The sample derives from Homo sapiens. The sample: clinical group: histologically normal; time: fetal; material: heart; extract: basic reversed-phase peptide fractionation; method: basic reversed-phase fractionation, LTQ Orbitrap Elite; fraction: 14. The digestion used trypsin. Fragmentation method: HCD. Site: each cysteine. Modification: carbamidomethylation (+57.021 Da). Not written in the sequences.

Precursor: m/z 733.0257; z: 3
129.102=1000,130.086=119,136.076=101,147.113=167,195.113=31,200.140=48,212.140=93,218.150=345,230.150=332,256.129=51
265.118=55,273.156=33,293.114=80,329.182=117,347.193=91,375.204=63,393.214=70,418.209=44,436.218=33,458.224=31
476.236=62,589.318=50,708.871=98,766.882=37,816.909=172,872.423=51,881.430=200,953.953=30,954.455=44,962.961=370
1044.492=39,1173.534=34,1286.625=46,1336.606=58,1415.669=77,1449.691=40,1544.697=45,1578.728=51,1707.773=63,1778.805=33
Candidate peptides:
1. (+43.01)-TKYETDAIQRTEELEEAK (confidence 0.98)
PTMs: carbamylation on the N-terminus; Monoisotopic mass: 2196.0546 Da; Mass error: +0.3 ppm; Cleavages seen: 9 of 17; Neutral mass: 2196.055 Da; Residues whose order the peaks leave open: T1-K2, T5-D6, A7-E13
Marked peaks:
* 129.102 = y1-H2O
* 130.086 = y1-NH3
* 136.076 = Imm-Y
* 147.113 = y1
* 200.140 = y2-H2O
* 218.150 = y2
* 256.129 = b2-NH3
* 265.118 = int YE-CO
* 273.156 = b2
* 293.114 = int YE
* 329.182 = y3-H2O
* 347.193 = y3
* 418.209 = b3-H2O
* 436.218 = b3
* 458.224 = y4-H2O
* 476.236 = y4
* 589.318 = y5
* 708.871 = y12(2+)
* 816.909 = y14(2+)
* 872.423 = y15-H2O(2+)
* 881.430 = y15(2+)
* 953.953 = y16-H2O(2+)
* 954.455 = y16-NH3(2+)
* 962.961 = y16(2+)